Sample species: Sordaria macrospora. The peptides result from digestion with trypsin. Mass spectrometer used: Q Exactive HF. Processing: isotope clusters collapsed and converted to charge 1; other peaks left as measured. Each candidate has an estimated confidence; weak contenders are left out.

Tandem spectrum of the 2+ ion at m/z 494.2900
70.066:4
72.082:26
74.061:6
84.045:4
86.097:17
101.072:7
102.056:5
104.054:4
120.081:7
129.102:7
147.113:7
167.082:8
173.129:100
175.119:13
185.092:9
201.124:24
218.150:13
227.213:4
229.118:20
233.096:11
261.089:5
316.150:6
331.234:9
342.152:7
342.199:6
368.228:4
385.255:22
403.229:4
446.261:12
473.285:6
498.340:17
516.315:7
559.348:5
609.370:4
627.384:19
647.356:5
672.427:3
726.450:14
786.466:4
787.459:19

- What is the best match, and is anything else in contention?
  * TVDLLN(deam)IAK (confident, 99%)

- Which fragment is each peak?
  y1 at 147.113 | y2 at 218.150 | y3 at 331.234 | y4 at 446.261 | y5 at 559.348 | y6 at 672.427 | y7 at 787.459 | b2 at 201.124 | b3 at 316.150 | y1-H2O at 129.102 | a1 at 74.061 | a2 at 173.129 | int. DL at 229.118 | V immonium at 72.082 | L/I immonium at 86.097

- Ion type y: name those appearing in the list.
  y1, y2, y3, y4, y5, y6 and y7.

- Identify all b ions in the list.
  b2 and b3.

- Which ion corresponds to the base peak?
  m/z 173.129 = a2; the first 2 residues (TV), charge 1+, minus CO.

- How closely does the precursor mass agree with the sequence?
  A theoretical m/z of 494.2897 puts the error at +0.6 ppm.